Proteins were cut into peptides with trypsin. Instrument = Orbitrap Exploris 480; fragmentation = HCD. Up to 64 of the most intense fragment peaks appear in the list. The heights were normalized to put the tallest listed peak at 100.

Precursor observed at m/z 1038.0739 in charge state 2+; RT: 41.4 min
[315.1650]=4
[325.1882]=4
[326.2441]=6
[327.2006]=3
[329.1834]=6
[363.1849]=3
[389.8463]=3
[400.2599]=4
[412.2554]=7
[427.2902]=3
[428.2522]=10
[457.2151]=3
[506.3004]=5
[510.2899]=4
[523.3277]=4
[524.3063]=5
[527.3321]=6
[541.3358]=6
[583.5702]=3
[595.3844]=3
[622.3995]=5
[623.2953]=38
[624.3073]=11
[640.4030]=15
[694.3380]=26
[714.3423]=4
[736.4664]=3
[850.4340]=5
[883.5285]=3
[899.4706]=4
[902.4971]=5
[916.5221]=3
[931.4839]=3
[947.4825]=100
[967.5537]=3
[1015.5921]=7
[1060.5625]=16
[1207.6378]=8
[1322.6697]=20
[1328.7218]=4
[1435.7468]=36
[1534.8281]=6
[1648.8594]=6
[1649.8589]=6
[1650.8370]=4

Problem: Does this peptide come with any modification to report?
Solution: No modification to report.

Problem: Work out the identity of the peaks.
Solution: 363.1849 [y3]; 623.2953 [y5]; 694.3380 [y6]; 850.4340 [y8]; 947.4825 [y9]; 1060.5625 [y10]; 1207.6378 [y11]; 1322.6697 [y12]; 1435.7468 [y13]; 1534.8281 [y14]; 1648.8594 [y15]; 326.2441 [b3]; 427.2902 [b4]; 541.3358 [b5]; 640.4030 [b6]; 1015.5921 [b9]; 523.3277 [b5-H2O]; 524.3063 [b5-NH3]; 622.3995 [b6-H2O]; 736.4664 [b7-NH3]; 315.1650 [internal-TNV]; 325.1882 [internal-PGVA]; 327.2006 [internal-NVI]; 329.1834 [internal-LTN]; 428.2522 [internal-VLTN]; 1649.8589 [y15 M+1]

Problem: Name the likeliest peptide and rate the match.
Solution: LVLTNVIDFLPGVAPYESK, probability 99%